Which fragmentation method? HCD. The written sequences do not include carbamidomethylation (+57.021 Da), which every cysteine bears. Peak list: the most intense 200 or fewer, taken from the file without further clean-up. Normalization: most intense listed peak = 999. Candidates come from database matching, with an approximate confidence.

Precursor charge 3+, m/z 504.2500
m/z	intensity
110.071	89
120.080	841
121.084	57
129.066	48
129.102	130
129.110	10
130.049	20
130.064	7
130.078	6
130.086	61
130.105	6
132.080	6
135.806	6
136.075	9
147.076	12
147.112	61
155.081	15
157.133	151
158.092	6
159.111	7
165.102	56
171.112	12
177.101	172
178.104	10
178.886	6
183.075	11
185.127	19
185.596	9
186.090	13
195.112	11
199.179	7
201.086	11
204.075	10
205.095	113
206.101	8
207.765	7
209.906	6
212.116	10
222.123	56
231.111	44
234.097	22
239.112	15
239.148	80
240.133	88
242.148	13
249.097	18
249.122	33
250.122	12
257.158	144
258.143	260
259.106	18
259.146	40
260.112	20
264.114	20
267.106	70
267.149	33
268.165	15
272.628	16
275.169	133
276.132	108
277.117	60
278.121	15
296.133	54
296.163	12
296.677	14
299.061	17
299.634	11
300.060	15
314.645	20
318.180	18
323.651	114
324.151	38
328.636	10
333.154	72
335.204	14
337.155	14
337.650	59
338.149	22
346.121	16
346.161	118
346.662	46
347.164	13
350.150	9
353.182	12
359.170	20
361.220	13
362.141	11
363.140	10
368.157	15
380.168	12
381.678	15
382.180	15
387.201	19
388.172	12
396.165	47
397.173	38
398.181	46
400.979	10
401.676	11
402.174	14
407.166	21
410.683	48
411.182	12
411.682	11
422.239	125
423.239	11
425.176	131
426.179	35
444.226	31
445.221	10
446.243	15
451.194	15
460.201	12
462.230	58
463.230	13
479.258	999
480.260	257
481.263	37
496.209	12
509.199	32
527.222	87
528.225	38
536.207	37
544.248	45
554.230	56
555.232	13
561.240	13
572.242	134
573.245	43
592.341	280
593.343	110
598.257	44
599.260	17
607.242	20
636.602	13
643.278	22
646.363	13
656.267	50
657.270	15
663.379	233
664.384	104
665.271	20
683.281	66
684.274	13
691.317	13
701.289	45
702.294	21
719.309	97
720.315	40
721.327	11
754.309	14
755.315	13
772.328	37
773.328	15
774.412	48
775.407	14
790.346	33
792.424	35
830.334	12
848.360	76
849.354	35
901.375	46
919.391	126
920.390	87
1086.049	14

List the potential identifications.
#1 GTHEFFEAIGFQK, probability 0.90

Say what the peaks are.
110.071 Imm-H, 120.080 Imm-F, 121.084 Imm-F iso1, 129.102 y1-H2O, 130.086 y1-NH3, 147.112 y1, 157.133 AI-CO internal, 171.112 IG internal, 177.101 GF-CO internal, 178.104 GF-CO internal iso1, 183.075 EA-H2O internal, 185.127 AI internal, 201.086 EA internal, 205.095 GF internal, 206.101 GF internal iso1, 239.112 TH internal, 240.133 y4 2+, 242.148 AIG internal, 249.097 HE-H2O internal, 249.122 EF-CO internal, 257.158 y2-H2O, 258.143 y2-NH3, 259.106 EF-H2O internal, 259.146 y2-NH3 iso1, 267.106 HE internal, 275.169 y2, 276.132 FQ internal, 277.117 EF internal, 278.121 EF internal iso1, 296.133 b3, 296.677 y5 2+, 318.180 IGF internal, 333.154 GFQ internal, 368.157 THE internal, 407.166 b4-H2O, 422.239 y3, 423.239 y3 iso1, 425.176 b4, 426.179 b4 iso1, 451.194 b8-H2O 2+, 460.201 b8 2+, 462.230 y4-NH3, 463.230 y4-NH3 iso1, 479.258 y4, 480.260 y4 iso1, 481.263 y4 iso2, 544.248 a5, 554.230 b5-H2O, 555.232 b5-H2O iso1, 561.240 HEFF internal, 572.242 b5, 573.245 b5 iso1, 592.341 y5, 593.343 y5 iso1, 663.379 y6, 664.384 y6 iso1, 691.317 a6, 719.309 b6, 720.315 b6 iso1, 774.412 y7-H2O, 792.424 y7, 830.334 b7-H2O, 848.360 b7, 901.375 b8-H2O, 919.391 b8, 920.390 b8 iso1

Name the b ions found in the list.
b3, b4, b5, b6, b7 and b8.

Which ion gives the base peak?
What appears at m/z 479.258 is y4, namely the last 4 residues (GFQK), charge 1+.

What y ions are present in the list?
y1, y2, y3, y4, y5, y6 and y7.